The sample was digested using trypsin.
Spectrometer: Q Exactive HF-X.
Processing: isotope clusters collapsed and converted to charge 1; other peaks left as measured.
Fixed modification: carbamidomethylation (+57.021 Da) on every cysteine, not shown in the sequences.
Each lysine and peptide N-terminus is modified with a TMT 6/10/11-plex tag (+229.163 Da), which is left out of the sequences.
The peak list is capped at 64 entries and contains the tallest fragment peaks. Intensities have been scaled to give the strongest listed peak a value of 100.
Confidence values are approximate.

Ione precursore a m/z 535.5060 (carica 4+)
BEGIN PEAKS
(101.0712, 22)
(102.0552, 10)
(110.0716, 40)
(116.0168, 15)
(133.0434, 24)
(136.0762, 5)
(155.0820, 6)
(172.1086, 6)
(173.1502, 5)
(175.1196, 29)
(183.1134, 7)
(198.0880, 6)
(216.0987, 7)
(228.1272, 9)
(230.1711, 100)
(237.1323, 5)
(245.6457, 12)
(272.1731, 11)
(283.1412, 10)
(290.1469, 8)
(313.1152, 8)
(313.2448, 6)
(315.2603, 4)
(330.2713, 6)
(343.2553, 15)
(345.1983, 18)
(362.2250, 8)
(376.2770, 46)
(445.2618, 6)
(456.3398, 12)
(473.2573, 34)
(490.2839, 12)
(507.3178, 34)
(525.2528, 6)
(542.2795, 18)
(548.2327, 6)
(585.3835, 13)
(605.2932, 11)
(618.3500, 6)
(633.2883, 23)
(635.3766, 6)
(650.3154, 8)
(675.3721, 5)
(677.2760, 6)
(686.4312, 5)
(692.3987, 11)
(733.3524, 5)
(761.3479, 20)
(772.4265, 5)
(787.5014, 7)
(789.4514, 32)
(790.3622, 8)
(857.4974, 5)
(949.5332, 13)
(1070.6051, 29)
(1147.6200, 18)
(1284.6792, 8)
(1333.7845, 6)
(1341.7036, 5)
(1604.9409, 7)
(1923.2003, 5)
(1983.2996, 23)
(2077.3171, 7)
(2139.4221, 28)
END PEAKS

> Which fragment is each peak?
376.2770 y1+ +K; 507.3178 y2+ +M; 635.3766 y3+ +Q; 692.3987 y4+ +G; 789.4514 y5+ +P; 345.1983 b1+ +D; 473.2573 b2+ +Q; 633.2883 b3+ +C; 761.3479 b4+ +Q; 618.3500 y3-NH3+; 675.3721 y4-NH3+; 772.4265 y5-NH3+; 445.2618 a2+; 605.2932 a3+; 733.3524 a4+; 283.1412 int(PGQ); 101.0712 imm(Q); 133.0434 imm(C(cam)); 230.1711 intact tag

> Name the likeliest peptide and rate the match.
  DQCQVDSQCPGQMK [0.99]

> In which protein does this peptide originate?
WAP four-disulfide core domain protein 2 (WFDC2, Q14508), residues 95 to 108.